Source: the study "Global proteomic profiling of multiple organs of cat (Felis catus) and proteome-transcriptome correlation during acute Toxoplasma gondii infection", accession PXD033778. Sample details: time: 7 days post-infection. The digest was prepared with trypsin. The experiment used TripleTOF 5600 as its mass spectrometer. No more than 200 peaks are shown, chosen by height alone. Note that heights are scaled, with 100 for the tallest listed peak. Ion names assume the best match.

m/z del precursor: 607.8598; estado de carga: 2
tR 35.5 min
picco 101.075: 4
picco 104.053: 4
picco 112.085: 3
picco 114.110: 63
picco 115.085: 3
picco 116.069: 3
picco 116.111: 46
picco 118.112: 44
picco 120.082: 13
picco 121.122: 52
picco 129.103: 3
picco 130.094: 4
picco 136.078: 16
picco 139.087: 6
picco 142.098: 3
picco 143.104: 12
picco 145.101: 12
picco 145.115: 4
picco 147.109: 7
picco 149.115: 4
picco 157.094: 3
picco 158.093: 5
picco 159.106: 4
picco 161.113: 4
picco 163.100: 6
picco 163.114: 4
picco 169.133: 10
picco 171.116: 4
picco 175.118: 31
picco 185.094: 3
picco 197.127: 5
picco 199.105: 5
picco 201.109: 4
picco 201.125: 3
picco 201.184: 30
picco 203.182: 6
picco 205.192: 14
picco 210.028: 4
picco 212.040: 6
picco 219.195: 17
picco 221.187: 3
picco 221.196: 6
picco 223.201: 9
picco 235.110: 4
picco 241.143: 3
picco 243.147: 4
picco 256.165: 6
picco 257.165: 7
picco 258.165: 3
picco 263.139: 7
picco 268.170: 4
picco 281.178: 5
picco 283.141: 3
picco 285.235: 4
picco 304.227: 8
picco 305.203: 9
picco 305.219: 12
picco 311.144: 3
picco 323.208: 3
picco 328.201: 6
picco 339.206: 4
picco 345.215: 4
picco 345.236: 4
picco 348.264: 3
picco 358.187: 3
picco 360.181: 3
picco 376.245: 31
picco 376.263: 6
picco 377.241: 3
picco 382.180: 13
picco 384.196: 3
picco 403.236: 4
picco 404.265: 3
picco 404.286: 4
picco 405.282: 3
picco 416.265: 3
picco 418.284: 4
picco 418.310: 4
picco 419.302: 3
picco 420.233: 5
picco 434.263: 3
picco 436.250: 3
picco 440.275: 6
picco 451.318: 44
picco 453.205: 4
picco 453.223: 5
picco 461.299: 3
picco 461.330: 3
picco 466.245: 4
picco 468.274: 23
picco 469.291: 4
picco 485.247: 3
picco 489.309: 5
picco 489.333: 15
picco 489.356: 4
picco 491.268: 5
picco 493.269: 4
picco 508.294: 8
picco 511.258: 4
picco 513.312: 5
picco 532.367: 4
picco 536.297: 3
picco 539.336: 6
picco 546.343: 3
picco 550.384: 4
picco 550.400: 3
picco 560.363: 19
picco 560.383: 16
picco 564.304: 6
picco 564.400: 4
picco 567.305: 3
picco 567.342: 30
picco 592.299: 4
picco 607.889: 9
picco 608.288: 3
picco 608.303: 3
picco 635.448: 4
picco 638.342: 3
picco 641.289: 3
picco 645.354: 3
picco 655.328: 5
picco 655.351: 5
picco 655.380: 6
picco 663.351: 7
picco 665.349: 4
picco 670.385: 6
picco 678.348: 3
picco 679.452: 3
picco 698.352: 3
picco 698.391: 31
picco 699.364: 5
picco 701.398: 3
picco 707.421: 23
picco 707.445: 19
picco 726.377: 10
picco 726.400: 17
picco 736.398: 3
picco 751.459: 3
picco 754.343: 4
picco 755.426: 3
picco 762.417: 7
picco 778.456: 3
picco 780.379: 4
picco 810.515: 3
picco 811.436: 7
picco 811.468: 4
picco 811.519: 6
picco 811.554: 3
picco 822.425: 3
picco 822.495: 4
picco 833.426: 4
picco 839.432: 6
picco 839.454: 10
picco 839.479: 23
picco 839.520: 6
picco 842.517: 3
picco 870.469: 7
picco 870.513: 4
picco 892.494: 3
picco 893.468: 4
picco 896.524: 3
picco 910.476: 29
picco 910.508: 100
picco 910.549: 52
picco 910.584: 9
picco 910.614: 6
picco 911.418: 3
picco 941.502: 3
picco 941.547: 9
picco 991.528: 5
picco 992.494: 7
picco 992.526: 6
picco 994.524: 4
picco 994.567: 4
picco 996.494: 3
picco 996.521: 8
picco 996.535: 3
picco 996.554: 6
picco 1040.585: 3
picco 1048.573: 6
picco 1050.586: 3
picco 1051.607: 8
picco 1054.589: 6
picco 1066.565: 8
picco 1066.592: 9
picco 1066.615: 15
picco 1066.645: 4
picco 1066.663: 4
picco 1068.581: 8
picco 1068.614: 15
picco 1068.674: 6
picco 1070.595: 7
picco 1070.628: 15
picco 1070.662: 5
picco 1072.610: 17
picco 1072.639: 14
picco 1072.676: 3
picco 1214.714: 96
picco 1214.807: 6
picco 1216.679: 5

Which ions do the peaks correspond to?
y1+ +R (175.118), y4+ +YAV (508.294), y5+ +F (655.351), y6+ +A (726.400), y7+ +L (839.479), b1+ +(+304.21)-A (376.245), b2+ +L (489.333), b3+ +A (560.363), b4+ +F (707.445), b5+ +Y (870.513), b6+ +A (941.547), y1-NH3+ (158.093), y2-NH3+ (257.165), y3-NH3+ (328.201), y4-NH3+ (491.268), y5-NH3+ (638.342), a2+ (461.330), a3+ (532.367), parent+ (1214.714), Imm-Y (136.078), reporter (114.110), reporter (116.111), reporter (118.112), reporter (121.122)

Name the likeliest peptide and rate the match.
1. (+304.21)-ALAFYAVR [0.99]

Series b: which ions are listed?
b1, b2, b3, b4, b5 and b6.